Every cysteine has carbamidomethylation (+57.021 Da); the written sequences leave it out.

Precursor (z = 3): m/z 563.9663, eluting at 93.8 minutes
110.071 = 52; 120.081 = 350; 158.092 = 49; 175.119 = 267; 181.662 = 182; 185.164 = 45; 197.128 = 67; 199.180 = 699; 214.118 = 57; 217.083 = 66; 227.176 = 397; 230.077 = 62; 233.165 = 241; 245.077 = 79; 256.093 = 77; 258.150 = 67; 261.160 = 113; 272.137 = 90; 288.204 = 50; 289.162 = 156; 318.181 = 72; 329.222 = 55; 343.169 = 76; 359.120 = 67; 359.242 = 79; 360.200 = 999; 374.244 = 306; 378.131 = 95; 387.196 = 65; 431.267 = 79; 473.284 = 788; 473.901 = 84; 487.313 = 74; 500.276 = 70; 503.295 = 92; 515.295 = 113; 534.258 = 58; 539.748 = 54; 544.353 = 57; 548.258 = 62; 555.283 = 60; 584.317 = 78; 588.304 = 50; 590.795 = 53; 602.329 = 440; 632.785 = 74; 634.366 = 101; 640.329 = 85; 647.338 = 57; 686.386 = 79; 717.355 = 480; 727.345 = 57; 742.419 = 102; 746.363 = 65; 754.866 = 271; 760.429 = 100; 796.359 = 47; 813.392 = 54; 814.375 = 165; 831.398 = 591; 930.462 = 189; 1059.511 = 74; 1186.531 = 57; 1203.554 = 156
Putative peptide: IIFLGSEVNDEIANR (secure)
Mods: none; Calculated monoisotopic mass: 1688.8733 Da; Share of listed intensity explained: 76%; Cleavages seen: 13 of 14; Protein: ATP-dependent Clp protease proteolytic subunit 1 (clpP1, P9WPC5); Protein's organism: Mycobacterium tuberculosis; Precursor neutral mass: 1688.877 Da; Order not fixed by the main ion series: none
Peak assignments:
110.071 = 52 ?; 120.081 = 350 imm. F; 158.092 = 49 y_1-NH3; 175.119 = 267 y_1; 181.662 = 182 ?; 185.164 = 45 ?; 197.128 = 67 ?; 199.180 = 699 a_2; 214.118 = 57 int(VN); 217.083 = 66 int(SE); 227.176 = 397 b_2; 230.077 = 62 int(ND); 233.165 = 241 int(IF-CO); 245.077 = 79 int(DE); 256.093 = 77 ?; 258.150 = 67 ?; 261.160 = 113 int(IF); 272.137 = 90 y_2-NH3; 288.204 = 50 ?; 289.162 = 156 y_2; 318.181 = 72 int(FLG); 329.222 = 55 ?; 343.169 = 76 y_3-NH3; 359.120 = 67 int(NDE); 359.242 = 79 ?; 360.200 = 999 y_3; 374.244 = 306 b_3; 378.131 = 95 ?; 387.196 = 65 ?; 431.267 = 79 int(IFLG); 473.284 = 788 y_4; 473.901 = 84 ?; 487.313 = 74 ?; 500.276 = 70 ?; 503.295 = 92 ?; 515.295 = 113 ?; 534.258 = 58 ?; 539.748 = 54 ?; 544.353 = 57 b_5; 548.258 = 62 ?; 555.283 = 60 ?; 584.317 = 78 y_5-H2O; 588.304 = 50 ?; 590.795 = 53 ?; 602.329 = 440 y_5; 632.785 = 74 ?; 634.366 = 101 ?; 640.329 = 85 ?; 647.338 = 57 ?; 686.386 = 79 ?; 717.355 = 480 y_6; 727.345 = 57 ?; 742.419 = 102 b_7-H2O; 746.363 = 65 ?; 754.866 = 271 ?; 760.429 = 100 b_7; 796.359 = 47 ?; 813.392 = 54 y_7-H2O; 814.375 = 165 y_7-NH3; 831.398 = 591 y_7; 930.462 = 189 y_8; 1059.511 = 74 y_9; 1186.531 = 57 y_11-NH3; 1203.554 = 156 y_11

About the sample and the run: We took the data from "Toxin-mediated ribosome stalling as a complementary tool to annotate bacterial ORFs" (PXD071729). Species of origin: Mycobacterium tuberculosis H37Rv. Protease for the digest: trypsin. Run on Orbitrap Eclipse.